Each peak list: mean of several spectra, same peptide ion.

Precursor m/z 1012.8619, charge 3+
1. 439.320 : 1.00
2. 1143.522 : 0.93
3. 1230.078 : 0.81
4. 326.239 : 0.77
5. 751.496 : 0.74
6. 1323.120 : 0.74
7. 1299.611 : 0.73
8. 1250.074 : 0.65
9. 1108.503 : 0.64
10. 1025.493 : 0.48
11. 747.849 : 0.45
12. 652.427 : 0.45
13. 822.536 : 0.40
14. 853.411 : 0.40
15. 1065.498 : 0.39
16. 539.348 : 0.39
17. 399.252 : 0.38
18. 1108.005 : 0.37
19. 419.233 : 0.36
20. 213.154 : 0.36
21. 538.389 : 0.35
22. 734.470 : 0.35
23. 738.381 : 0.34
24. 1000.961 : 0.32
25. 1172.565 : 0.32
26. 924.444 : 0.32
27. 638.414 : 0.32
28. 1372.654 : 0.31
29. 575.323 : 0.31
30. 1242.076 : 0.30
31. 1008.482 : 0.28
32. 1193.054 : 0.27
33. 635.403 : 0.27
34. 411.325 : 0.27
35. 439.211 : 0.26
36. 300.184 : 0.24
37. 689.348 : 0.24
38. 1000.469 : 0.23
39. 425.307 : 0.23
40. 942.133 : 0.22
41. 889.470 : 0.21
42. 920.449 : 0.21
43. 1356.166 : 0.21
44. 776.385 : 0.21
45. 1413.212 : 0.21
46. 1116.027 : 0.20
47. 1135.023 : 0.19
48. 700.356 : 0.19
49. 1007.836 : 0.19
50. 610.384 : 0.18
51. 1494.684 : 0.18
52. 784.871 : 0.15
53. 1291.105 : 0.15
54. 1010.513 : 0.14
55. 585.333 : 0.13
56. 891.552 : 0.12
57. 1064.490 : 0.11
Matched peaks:
* 439.211 = y3 +YEK
* 689.348 = y5 +HI
* 776.385 = y6 +S
* 889.470 = y7 +L
* 784.871 = y13 2+
* 920.449 = y16 2+ +GLT
* 1000.469 = y17 2+ +C(cam)
* 1064.490 = y18 2+ +Q
* 1108.005 = y19 2+ +S
* 1143.522 = y20 2+ +A
* 1193.054 = y21 2+ +V
* 1250.074 = y22 2+ +N
* 1299.611 = y23 2+ +V
* 1356.166 = y24 2+ +I
* 942.133 = y25 3+ +L
* 213.154 = b2 +VL
* 326.239 = b3 +L
* 439.320 = b4 +I
* 538.389 = b5 +V
* 652.427 = b6 +N
* 751.496 = b7 +V
* 822.536 = b8 +A
* 1135.023 = y20-NH3 2+
* 1291.105 = y23-NH3 2+
* 635.403 = b6-NH3
* 734.470 = b7-NH3
* 891.552 = b9-H2O
* 411.325 = a4
* 1000.961 = y17 2+ iso1
* 1108.503 = y19 2+ iso1
Shortlist: {"VLLIVNVASQC(cam)GLTTANYTELSHIYEK": "99%"}
Backbone bonds with an ion: 15 of 26

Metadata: Sample species: Zea mays. The technique used to fragment the peptides was CID.